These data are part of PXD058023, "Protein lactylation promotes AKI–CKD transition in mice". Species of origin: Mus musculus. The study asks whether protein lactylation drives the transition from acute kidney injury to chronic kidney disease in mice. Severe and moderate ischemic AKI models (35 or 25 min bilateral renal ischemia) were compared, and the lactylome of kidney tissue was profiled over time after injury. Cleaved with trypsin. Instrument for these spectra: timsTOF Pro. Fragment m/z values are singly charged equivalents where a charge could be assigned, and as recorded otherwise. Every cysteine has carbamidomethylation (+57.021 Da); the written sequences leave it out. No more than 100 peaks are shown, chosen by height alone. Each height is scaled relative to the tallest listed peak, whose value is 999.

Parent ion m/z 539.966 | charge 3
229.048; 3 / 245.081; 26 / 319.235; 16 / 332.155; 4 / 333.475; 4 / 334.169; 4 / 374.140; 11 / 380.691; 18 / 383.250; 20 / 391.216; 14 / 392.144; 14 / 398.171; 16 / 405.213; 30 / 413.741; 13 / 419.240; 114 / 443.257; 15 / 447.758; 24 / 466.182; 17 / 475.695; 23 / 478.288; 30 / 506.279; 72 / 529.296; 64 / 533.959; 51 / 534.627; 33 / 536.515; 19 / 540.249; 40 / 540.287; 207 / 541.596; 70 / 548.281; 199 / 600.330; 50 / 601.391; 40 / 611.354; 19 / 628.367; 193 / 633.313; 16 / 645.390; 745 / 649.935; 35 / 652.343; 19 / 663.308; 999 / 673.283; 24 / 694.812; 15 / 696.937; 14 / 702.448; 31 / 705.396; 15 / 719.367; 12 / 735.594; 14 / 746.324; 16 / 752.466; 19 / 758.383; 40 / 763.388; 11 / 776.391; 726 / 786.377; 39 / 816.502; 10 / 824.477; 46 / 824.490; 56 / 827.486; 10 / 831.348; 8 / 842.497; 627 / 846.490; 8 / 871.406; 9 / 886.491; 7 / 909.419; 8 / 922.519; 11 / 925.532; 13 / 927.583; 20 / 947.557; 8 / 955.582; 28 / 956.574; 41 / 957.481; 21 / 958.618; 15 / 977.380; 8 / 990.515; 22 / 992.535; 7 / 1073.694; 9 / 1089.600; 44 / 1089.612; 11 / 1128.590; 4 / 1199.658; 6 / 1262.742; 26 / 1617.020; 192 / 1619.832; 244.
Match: KGLTEVK(hib)IDEFPR
Reliability: fairly high, 90%
PTMs: hydroxyisobutyrylation on K7; Formula: C73H120N18O23; Calculated mass: 1616.8774 Da; Explained intensity: 57%; Bonds covered: 6 of 12; Precursor neutral mass: 1616.876 Da
Peaks accounted for:
y5++ 332.155
DEF internal 392.144
y3 419.240
b8++ 478.288
b5 529.296
prec-H2O+++ 533.959
y4 548.281
b10++ 600.330
b6 628.367
y5 663.308
y6-H2O 758.383
y6 776.391
b7-H2O 824.490
b7 842.497
a8 927.583
b8 955.582
y7 990.515
y8 1089.600
b10 1199.658